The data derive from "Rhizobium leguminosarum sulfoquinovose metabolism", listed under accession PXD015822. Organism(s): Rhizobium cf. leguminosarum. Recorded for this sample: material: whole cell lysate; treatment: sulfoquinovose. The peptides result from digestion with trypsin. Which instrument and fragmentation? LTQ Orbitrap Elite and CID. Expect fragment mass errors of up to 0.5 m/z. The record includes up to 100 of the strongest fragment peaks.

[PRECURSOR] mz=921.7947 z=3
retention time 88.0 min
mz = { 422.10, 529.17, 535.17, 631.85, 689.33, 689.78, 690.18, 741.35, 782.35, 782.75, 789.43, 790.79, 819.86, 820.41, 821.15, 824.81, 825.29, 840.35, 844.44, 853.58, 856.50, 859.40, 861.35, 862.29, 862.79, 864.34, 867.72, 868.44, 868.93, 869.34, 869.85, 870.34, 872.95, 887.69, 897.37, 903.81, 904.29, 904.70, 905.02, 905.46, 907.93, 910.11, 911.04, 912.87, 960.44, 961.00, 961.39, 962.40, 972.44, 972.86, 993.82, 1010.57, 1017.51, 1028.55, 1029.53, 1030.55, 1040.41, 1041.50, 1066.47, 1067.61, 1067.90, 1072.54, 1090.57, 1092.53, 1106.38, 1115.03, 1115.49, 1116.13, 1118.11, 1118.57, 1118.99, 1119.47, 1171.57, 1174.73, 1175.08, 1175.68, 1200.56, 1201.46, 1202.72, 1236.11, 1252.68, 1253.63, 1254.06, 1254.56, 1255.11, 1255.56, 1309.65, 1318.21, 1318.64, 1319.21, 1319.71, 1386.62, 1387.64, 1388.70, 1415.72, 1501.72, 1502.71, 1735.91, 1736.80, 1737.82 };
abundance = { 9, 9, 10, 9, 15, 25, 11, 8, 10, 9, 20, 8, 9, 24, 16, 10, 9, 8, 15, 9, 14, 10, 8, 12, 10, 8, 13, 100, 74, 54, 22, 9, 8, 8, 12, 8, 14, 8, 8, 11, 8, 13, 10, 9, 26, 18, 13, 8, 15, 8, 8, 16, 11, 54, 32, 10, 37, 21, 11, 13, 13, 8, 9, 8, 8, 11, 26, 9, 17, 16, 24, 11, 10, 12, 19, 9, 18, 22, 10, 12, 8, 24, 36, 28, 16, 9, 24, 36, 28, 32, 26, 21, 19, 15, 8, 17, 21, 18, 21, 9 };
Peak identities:
* 422.10 = y4
* 535.17 = y5 +I
* 820.41 = y8 +GEV
* 1040.41 = y10 +GY
* 1200.56 = y11 +C(cam)
* 1386.62 = y12 +W
* 1501.72 = y13 +D
* 819.86 = y14++ +H
* 1735.91 = y15 +P
* 868.44 = y15++
* 960.44 = y17++ +AL
* 1067.61 = y19++ +TI
* 1118.11 = y20++ +T
* 1174.73 = y21++ +L
* 1254.06 = y23++ +GT
* 1318.21 = y24++ +E
* 529.17 = b5
* 844.44 = b8 +TTI
* 1028.55 = b10 +AL
* 631.85 = b12++ +PH
* 689.33 = b13++ +D
* 782.35 = b14++ +W
* 862.29 = b15++ +C(cam)
* 972.44 = b17++ +GY
* 1115.03 = b20++ +GEV
* 1171.57 = b21++ +I
* 897.37 = b9-H2O
* 1010.57 = b10-H2O
* 853.58 = b15-H2O++
* 1029.53 = b10 M+1
* 1041.50 = y10 M+1
* 1387.64 = y12 M+1
* 1736.80 = y15 M+1
Peptide: KEGTLTTIALPHDWC(cam)GYGEVIAGFK
Conf.: 99%
Modifications: carbamidomethylation on C15
Theoretical neutral mass: 2762.3738 Da
Mass error: -4.2 ppm
Cleavages seen: 15 of 24
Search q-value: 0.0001
Neutral mass: 2762.362 Da
Order taken from the database: G3-T4, T7-I8, A9-L10, G16-Y17, G18-V20, A22-K25